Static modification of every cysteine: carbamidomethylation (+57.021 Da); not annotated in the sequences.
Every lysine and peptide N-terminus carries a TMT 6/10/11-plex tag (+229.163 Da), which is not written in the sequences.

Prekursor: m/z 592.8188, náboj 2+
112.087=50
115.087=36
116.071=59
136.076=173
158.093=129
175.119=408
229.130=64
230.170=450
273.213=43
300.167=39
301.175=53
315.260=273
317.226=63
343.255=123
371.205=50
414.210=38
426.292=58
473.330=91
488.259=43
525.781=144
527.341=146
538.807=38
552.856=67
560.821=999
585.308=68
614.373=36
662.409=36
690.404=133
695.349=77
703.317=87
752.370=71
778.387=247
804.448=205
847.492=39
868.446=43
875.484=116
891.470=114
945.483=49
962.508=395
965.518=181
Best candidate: LM(ox)TYNAAR
Confidence: high
Calculated mass: 1183.6222 Da
Mass error: +0.7 ppm
Intensity explained: 68%
Cleavages seen: 4 of 7
Precursor neutral mass: 1183.623 Da
Ion assignments:
mz,ion
175.119,y1
695.349,y6
343.255,b1
868.446,b5
158.093,y1-17
229.130,y2-17
300.167,y3-17
414.210,y4-17
778.387,y7-64
426.292,b2-64
527.341,b3-64
690.404,b4-64
804.448,b5-64
875.484,b6-64
315.260,a1
560.821,precursor-64^2
112.087,R-17 immonium
136.076,Y immonium
230.170,whole tag

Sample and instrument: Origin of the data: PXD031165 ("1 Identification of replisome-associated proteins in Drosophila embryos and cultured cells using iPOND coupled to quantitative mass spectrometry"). The sample was prepared from Drosophila melanogaster. The sample: extract: iPOND streptavidin pull-down of EdU-labelled nascent chromatin; multiplexed conditions: EdU pulse and thymidine chase replicates. The proteins were cleaved with trypsin. Note that fragmentation was by HCD.